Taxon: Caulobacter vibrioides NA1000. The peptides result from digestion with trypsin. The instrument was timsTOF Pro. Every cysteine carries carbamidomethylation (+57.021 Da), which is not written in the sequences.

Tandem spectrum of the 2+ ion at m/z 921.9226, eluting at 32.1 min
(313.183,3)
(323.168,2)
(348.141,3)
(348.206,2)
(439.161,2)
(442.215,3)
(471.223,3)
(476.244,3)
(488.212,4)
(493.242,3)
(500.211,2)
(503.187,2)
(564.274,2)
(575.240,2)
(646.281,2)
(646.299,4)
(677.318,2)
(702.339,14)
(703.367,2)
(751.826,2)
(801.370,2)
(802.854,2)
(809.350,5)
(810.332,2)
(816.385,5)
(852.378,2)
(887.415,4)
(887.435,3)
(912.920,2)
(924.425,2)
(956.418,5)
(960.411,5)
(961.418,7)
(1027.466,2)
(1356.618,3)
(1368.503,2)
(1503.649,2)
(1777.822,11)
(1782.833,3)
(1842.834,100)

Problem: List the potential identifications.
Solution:
1. GPSVM(ox)SAYFANPEETAR | confident, 99%

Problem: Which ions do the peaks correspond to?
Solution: 323.168 b4-H2O, 476.244 y4, 488.212 b5, 575.240 b6, 646.281 b7, 702.339 y6, 751.826 y13++, 801.370 y14++, 809.350 b8, 816.385 y7, 887.415 y8, 912.920 precursor-H2O++, 956.418 b9, 1027.466 b10, 1842.834 precursor

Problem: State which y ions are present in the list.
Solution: y4, y6, y7, y8, y13 and y14.

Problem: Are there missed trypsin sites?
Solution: There are none.